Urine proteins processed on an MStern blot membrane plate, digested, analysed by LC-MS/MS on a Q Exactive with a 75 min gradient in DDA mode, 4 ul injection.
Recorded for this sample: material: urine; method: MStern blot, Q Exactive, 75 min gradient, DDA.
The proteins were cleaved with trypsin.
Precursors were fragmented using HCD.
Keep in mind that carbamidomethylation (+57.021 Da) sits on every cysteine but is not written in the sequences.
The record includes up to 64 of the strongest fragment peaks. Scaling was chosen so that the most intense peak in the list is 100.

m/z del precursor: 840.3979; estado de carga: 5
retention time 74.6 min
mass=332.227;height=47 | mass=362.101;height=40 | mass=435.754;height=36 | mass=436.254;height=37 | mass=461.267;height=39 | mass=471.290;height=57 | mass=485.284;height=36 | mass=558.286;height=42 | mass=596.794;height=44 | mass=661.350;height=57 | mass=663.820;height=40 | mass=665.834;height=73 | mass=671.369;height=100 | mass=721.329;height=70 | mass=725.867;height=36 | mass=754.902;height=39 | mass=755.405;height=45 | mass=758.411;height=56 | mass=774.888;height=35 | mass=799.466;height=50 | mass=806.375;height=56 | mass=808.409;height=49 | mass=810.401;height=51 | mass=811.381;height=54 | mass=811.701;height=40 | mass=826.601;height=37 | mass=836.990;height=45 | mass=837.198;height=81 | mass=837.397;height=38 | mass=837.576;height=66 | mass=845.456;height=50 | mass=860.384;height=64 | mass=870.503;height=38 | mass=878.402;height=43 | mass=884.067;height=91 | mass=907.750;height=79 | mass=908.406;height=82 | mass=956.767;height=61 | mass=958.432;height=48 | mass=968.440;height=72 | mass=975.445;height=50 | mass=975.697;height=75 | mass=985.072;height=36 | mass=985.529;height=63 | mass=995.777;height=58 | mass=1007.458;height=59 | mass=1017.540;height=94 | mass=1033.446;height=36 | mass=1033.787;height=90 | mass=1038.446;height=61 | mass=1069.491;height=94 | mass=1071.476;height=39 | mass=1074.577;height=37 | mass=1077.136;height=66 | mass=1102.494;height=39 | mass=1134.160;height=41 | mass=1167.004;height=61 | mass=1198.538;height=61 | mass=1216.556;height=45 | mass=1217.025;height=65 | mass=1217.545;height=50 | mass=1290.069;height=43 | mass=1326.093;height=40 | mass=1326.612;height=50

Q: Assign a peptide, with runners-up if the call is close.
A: {"ATKEQLKAVMDDFAAFVEKCCKADDKETCFAEEGKK": "99%"}

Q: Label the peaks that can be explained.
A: b6 = 671.369, y9 = 1069.491, y22 3+ = 884.067, y26 3+ 13C = 1033.787, p-NH3 5+ 13C = 837.198, y23 3+ = 907.750, b12 2+ = 665.834, y8 = 968.440, y12 2+ = 721.329, y27 3+ = 1077.136, y21 3+ = 860.384, y19 2+ = 1167.004, y17 2+ = 1038.446, y24 3+ = 956.767, y10 = 1198.538, y6 = 661.350, y20 3+ = 811.381, b15 2+ = 810.401, y11 = 1326.612, b7 = 799.466, y7 = 808.409, y16 2+ = 958.432, y3 = 332.227, p-NH3 5+ = 836.990, y20 2+ = 1216.556, y15 2+ = 878.402, y21 2+ = 1290.069, b5 = 558.286, internal MDD = 362.101, y11 2+ = 663.820, y4 = 461.267, y18 2+ = 1102.494, b8 = 870.503, p-NH3 5+ 13C2 = 837.397, b8 2+ 13C = 436.254, b8 2+ = 435.754, b9 2+ = 485.284, y26 3+ = 1033.446, b14 2+ = 774.888

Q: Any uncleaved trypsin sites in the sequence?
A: Missed cleavages: 6; C-terminal to K3, K7, K19, K22, K26 and K35.

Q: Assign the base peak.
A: The signal at m/z 671.369 is annotated b6: the first 6 residues (ATKEQL), charge 1+.

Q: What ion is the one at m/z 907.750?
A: The ion y23 3+ accounts for m/z 907.750: the last 23 residues (AAFVEKCCKADDKETCFAEEGKK), charge 3+.

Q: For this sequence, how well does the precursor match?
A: Error +0.1 ppm vs. calculated m/z 840.3978.